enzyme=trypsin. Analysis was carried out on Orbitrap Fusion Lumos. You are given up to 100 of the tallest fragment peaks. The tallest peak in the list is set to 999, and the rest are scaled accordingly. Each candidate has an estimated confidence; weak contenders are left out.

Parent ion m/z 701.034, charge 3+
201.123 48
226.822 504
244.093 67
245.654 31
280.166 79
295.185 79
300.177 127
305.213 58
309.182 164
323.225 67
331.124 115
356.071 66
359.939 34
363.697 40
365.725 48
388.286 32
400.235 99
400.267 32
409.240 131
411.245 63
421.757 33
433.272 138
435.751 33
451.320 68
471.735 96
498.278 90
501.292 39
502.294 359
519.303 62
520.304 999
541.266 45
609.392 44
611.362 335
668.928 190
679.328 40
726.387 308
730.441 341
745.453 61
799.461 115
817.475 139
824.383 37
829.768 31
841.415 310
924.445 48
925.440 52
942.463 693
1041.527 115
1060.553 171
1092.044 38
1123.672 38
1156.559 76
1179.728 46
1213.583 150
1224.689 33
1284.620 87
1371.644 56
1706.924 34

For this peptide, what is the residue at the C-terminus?
Arginine, written R.

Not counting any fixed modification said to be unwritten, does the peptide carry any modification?
Yes, the peptide is modified: a TMTpro tag on the N-terminus and deamidation on N12.

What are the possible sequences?
[TMTpro]-GASPLSAGDVTN[Deamidated]DLSHVR
Probability: 0.99

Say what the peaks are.
* 520.30 = b3
* 942.46 = y8
* 502.29 = b3-H2O
* 730.44 = b5
* 611.36 = y5
* 841.42 = y7
* 726.39 = y6
* 1060.55 = b9
* 1213.58 = y11
* 817.48 = b6
* 433.27 = b2
* 1041.53 = y9
* 331.12 = internal SAGD
* 799.46 = b6-H2O
* 471.74 = y8++
* 498.28 = y4
* 1284.62 = y12
* 1156.56 = y10
* 244.09 = internal AGD
* 411.25 = y3
* 305.21 = intact tag
* 1371.64 = y13
* 925.44 = y8-NH3
* 201.12 = internal LS
* 924.45 = y8-H2O
* 363.70 = y6++
* 824.38 = y7-NH3

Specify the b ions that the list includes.
b2, b3, b5, b6 and b9.

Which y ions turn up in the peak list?
y3, y4, y5, y6, y7, y8, y9, y10, y11, y12 and y13.

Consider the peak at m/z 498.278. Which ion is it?
m/z 498.278 corresponds to y4, i.e. the last 4 residues (SHVR), charge 1+.